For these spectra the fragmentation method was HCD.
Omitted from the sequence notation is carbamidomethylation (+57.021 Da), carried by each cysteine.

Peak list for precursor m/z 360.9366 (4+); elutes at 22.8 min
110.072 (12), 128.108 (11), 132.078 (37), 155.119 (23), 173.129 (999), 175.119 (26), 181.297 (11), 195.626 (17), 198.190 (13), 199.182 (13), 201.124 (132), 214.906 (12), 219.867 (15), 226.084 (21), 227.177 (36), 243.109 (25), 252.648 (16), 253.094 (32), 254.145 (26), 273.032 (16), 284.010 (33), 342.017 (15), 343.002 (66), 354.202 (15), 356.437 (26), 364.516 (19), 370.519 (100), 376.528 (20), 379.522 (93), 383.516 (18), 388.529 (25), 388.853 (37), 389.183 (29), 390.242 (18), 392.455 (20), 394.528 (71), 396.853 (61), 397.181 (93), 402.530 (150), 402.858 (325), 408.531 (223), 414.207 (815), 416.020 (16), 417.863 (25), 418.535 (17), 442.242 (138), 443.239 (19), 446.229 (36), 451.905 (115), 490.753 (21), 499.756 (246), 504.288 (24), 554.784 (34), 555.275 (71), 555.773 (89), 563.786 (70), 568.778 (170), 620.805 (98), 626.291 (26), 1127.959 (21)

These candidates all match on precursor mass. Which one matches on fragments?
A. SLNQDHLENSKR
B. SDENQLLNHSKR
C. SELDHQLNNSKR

Final answer: A, SLNQDHLENSKR.

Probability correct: 99%
What each peak is: 175.119 [y1] | 390.242 [y3] | 195.626 [y3++] | 504.288 [y4] | 252.648 [y4++] | 442.242 [y7++] | 499.756 [y8++] | 563.786 [y9++] | 620.805 [y10++] | 414.207 [y10+++] | 451.905 [y11+++] | 201.124 [b2] | 490.753 [y8-H2O++] | 554.784 [y9-H2O++] | 555.275 [y9-NH3++] | 173.129 [a2] | 356.437 [precursor-H2O++++] | 243.109 [int(NQ)] | 253.094 [int(DH)] | 110.072 [H immonium] | 555.773 [y9-NH3++ isotope]